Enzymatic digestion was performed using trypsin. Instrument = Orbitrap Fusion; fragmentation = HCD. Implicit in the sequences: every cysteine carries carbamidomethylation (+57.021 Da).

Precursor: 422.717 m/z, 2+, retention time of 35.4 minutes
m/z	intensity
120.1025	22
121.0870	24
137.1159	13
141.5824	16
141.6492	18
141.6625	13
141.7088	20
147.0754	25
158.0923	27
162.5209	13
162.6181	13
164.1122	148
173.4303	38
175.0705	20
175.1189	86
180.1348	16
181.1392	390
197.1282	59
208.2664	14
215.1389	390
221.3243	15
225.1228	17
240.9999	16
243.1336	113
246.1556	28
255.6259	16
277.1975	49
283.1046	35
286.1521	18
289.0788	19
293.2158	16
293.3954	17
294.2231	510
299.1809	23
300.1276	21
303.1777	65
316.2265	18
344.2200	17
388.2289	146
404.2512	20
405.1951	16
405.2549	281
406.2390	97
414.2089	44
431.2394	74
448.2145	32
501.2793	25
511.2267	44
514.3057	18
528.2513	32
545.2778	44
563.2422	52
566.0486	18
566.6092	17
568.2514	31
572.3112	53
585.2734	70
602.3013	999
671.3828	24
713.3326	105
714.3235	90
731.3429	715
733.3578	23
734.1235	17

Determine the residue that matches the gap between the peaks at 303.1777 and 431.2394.
Difference 128.0617, in line with glutamine (Q) (residue mass 128.0586).

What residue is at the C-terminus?
R = arginine.

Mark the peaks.
175.1189  y1 +R
246.1556  y2 +A
303.1777  y3 +G
431.2394  y4 +Q
545.2778  y5 +N
602.3013  y6 +G
731.3429  y7 +E
243.1336  b2 +IE
158.0923  y1-NH3
286.1521  y3-NH3
528.2513  y5-NH3
585.2734  y6-NH3
713.3326  y7-H2O
714.3235  y7-NH3
225.1228  b2-H2O
215.1389  a2
414.2089  precursor-NH3++
300.1276  int GNQ

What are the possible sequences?
IEGNQGAR (confidence 99%)